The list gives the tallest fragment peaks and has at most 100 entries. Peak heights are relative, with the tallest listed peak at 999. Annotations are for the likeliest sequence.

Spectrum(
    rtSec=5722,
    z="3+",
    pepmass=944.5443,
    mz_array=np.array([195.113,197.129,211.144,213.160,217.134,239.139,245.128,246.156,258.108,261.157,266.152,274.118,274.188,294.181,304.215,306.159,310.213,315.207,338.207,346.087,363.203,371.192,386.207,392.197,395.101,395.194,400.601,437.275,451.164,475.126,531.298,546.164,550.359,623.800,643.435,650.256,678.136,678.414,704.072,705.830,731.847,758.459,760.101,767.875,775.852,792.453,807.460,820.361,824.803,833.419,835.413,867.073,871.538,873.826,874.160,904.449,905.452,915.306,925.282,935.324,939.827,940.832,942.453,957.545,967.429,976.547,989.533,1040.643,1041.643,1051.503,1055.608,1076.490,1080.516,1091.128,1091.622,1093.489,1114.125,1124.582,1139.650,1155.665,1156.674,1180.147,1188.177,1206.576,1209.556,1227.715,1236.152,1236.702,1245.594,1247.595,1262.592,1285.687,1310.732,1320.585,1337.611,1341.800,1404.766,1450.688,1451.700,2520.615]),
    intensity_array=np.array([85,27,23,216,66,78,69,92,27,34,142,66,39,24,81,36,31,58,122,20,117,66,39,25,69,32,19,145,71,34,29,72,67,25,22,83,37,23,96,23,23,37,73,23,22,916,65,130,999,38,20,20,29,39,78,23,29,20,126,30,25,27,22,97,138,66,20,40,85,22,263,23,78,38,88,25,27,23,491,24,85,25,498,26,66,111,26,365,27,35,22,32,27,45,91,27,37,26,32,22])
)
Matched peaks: 246.156 is y2+, 531.298 is y4+, 266.152 is y4++, 957.545 is y18++, 1055.608 is y20++, 1091.128 is y21++, 1139.650 is y22++, 1188.177 is y23++, 1236.702 is y24++, 824.803 is y24+++, 873.826 is y25+++, 213.160 is b2+, 363.203 is PPPA internal, 874.160 is y25+++ isotope, 1091.622 is y21++ isotope
Sequence: VLFPPPAPVGLEVIALAVAALFDREAR (0.90)
Chemical formula: C134H215N33O34
Precursor error: +0.1 ppm
Explained intensity: 42%
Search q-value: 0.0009
From protein: Acetyl/propionyl/methylcrotonyl-CoA carboxylase subunit alpha (accC1, Q0KF85)
Species: Cupriavidus necator
Residues whose order the peaks leave open: V1-L2, P8-V9, G10-D23, R24-E25, A26-R27

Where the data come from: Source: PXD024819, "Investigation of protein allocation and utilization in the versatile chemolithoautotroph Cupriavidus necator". The sample derives from Cupriavidus necator H16. Sample conditions: strain: H16 (DSM 428); genome: GCA_000009285.2; material: whole cells; setting: chemostat steady state; medium: minimal medium, ammonium limitation (fructose carbon source); dilution rate: 0.25 per hour. Digestion protease: trypsin. The measurements used Q Exactive HF as the mass spectrometer and HCD for fragmentation.